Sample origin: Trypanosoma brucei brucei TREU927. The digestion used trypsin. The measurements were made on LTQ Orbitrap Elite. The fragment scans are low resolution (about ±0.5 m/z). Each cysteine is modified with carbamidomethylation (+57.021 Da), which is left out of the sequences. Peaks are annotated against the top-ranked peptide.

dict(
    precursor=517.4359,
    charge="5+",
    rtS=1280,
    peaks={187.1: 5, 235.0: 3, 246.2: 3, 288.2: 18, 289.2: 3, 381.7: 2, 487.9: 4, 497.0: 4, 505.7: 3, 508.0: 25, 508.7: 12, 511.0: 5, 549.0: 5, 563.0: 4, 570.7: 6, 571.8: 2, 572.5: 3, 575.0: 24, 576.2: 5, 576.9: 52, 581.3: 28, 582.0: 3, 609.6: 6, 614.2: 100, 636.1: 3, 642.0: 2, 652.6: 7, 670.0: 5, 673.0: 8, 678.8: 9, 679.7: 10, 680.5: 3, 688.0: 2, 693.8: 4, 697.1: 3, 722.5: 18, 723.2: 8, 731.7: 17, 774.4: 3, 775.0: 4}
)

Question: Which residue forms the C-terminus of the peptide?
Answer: Arginine (R).

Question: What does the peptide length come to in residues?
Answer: Length: 21 residues.

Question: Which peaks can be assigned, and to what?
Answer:
- a2, 235.0
- y2, 288.2
- y11++, 679.7
- y18+++, 731.7

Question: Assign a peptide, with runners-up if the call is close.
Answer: {"MMENATRYPMSEHRPGEYDIR": "98%"}

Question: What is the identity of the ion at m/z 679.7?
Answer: At m/z 679.7: y11++, corresponding to the last 11 residues (SEHRPGEYDIR), charge 2+.

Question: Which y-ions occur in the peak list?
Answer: y2, y11 and y18.